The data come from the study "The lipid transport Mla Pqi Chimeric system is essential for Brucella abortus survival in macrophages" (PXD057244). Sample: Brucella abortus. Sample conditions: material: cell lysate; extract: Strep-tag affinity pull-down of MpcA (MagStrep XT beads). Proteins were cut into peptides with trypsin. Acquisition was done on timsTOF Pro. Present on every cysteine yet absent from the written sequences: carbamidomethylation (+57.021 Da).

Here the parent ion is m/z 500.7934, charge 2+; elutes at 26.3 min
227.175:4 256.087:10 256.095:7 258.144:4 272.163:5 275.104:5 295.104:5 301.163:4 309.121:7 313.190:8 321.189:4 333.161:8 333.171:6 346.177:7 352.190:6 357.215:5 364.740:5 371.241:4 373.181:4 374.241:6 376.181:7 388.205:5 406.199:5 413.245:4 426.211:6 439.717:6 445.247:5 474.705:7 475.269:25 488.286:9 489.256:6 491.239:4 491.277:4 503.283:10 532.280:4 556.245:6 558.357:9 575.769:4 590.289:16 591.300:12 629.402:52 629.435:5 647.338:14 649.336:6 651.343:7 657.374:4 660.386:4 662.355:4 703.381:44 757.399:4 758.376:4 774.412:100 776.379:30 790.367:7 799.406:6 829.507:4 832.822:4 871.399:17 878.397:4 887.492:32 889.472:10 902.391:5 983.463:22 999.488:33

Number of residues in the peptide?
The peptide is 9 residues long.

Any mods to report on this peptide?
Modifications to report: none.

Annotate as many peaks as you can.
m/z 475.269: y(4)
m/z 590.289: y(5)
m/z 703.381: y(6)
m/z 352.190: y(6) 2+
m/z 774.412: y(7)
m/z 887.492: y(8)
m/z 227.175: b(2)

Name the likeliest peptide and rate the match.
{"ILALDATQR": 0.99}

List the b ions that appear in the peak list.
b2.